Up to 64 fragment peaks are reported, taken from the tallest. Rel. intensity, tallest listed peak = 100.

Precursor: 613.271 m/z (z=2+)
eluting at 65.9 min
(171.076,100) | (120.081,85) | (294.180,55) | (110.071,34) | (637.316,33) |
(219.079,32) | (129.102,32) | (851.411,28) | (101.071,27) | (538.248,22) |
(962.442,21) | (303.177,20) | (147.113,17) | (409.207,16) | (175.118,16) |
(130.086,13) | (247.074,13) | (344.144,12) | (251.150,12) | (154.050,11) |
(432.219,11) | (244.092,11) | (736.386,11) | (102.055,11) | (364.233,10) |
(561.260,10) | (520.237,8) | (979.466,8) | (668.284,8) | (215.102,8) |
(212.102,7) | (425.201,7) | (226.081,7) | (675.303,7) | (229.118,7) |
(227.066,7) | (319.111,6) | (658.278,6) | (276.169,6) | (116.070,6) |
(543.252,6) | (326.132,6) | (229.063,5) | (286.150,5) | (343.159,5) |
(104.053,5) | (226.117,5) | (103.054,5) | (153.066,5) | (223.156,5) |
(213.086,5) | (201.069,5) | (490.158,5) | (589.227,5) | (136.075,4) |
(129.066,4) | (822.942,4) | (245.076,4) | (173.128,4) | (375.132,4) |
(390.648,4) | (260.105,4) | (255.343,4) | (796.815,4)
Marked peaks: 101.071 immonium Q, 102.055 immonium E, 104.053 immonium M, 120.081 immonium F, 129.102 y1-H2O+, 130.086 y1-NH3+, 147.113 y1+, 215.102 internal DV, 219.079 a2+, 227.066 internal ED-H2O, 229.063 b2-H2O+, 229.118 internal VE, 244.092 internal QD, 245.076 internal ED, 247.074 b2+, 260.105 internal MQ, 276.169 y2-H2O+, 294.180 y2+, 326.132 internal VED-H2O, 343.159 internal QDV, 344.144 internal VED, 375.132 b3+, 409.207 y3+, 490.158 b4+, 520.237 y4-H2O+, 538.248 y4+, 589.227 b5+, 637.316 y5+, 736.386 y6+, 851.411 y7+, 962.442 y8-NH3+, 979.466 y8+
Potential peptides: {"(fo)-SMQDVVEDFK": "80%", "S(fo)MQDVVEDFK": "5%"}
From protein: Keratin 90 (Krt90, E9Q1Z0)
Location: 219-228
Species: Mus musculus
Observed mass: 1224.527 Da

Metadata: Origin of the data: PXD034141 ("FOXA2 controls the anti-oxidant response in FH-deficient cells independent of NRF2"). The sample under study is from Mus musculus. Experimental condition: strain: Fh1fl/fl cell line; material: cells; genotype: wild type (Fh1 floxed); time: 48 hours culture; extract: RIME immunoprecipitation, on-bead tryptic digest. Enzymatic digestion was performed using trypsin. The mass spectrometer used was Q Exactive HF, with HCD as the fragmentation method.